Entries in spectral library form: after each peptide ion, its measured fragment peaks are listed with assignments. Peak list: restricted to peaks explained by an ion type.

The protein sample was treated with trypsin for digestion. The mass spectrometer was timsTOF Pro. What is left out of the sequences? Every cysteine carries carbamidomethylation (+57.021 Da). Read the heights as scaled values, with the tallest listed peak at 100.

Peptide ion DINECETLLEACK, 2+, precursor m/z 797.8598
m_z=620.31; relInt=100; id=y_5
m_z=1123.51; relInt=91; id=y_9
m_z=963.49; relInt=75; id=y_8
m_z=834.44; relInt=75; id=y_7
m_z=507.22; relInt=71; id=y_4
m_z=378.18; relInt=33; id=y_3
m_z=733.39; relInt=28; id=y_6
m_z=472.20; relInt=25; id=b_4
m_z=307.14; relInt=24; id=y_2
m_z=1594.71; relInt=23; id=p
m_z=343.16; relInt=23; id=b_3
m_z=1348.59; relInt=22; id=y_11-H2O
m_z=975.40; relInt=21; id=b_8
m_z=1252.56; relInt=19; id=y_10
m_z=1367.60; relInt=16; id=y_11 M+1
m_z=1105.49; relInt=14; id=y_9-H2O
m_z=1366.59; relInt=13; id=y_11
m_z=844.32; relInt=12; id=b_7-H2O
m_z=761.28; relInt=12; id=b_6
m_z=490.21; relInt=10; id=y_4-NH3
m_z=945.47; relInt=9; id=y_8-H2O
Reliability: 0.99